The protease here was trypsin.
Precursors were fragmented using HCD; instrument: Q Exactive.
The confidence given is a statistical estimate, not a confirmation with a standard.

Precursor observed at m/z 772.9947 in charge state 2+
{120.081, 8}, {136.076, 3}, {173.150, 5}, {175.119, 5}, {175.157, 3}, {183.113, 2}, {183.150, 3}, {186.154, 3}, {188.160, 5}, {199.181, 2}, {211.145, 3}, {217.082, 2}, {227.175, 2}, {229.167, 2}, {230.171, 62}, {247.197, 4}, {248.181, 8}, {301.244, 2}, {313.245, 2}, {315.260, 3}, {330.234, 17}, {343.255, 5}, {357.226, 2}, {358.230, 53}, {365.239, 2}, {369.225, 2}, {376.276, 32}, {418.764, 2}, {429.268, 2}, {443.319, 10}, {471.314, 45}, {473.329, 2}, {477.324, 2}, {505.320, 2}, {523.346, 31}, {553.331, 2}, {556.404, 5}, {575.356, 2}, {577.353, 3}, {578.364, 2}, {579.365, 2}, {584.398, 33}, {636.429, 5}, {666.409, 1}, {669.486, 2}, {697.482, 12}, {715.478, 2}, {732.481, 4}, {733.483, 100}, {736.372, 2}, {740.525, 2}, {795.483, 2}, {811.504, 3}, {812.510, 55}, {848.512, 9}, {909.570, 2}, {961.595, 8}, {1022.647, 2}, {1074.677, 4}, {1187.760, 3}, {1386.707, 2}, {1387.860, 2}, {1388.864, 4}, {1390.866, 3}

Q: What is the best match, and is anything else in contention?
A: (+229.16)-QLILDPIFK(+229.16) (prob. 99%)

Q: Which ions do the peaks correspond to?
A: y4 = 733.48, tag ion = 230.17, b5 = 812.51, b1 = 358.23, b2 = 471.31, b3 = 584.40, y1 = 376.28, y2 = 523.35, a1 = 330.23, b4 = 697.48, a2 = 443.32, y5 = 848.51, F immonium = 120.08, y6 = 961.60, a3 = 556.40, y3 = 636.43, y7 = 1074.68, internal PI-CO = 183.15, internal PI = 211.15, y8 = 1187.76, b5-NH3 = 795.48, b7 = 1022.65, a4 = 669.49, internal LI-CO = 199.18, b6 = 909.57, internal LI = 227.18

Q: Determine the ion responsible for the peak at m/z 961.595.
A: m/z 961.595 is due to y6, that is, the last 6 residues (LDPIFK), charge 1+.